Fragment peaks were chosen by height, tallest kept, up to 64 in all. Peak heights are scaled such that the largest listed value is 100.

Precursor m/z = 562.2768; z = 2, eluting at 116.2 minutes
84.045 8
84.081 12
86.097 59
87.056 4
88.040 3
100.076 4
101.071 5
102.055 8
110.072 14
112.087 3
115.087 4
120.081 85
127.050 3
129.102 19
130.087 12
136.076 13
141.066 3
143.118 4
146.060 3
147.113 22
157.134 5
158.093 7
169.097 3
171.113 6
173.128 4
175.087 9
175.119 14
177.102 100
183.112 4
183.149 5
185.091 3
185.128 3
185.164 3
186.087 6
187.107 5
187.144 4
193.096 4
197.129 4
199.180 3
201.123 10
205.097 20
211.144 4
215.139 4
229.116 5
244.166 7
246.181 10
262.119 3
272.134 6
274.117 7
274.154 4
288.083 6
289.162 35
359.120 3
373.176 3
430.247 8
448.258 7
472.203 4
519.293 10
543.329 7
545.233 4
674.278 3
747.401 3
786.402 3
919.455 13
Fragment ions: y1 147.113, y2 246.181, y3 448.258, y4 519.293, y6 747.401, y8 919.455, b2 205.097, b3 262.119, y1-H2O 129.102, y1-NH3 130.087, y3-H2O 430.247, a2 177.102, int(IA-CO) 157.134, int(IA) 185.128, int(AW(ox)) 274.117, int(GDD) 288.083, immonium K-NH3 84.081, immonium L/I 86.097, immonium D 88.040, immonium F 120.081
Sequences that fit:
1. GFGDDIAW(ox)VK, 90%
Modifications: oxidation on W8
Elemental formula: C52H74N12O16
Calculated monoisotopic mass: 1122.5346 Da
Mass error: +4.0 ppm
Backbone bonds with an ion: 7 of 9
Protein match: Thioredoxin domain-containing protein (txdc-12.1, Q9NA78)
Species: Caenorhabditis elegans
Precursor neutral mass: 1122.539 Da
Stretches of unproven order: G1-F2, D5-I6

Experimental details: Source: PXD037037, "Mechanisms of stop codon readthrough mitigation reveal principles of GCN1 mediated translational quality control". The study covers Caenorhabditis elegans and Homo sapiens. Proteins were cut into peptides with trypsin. Measured on Q Exactive HF (HCD).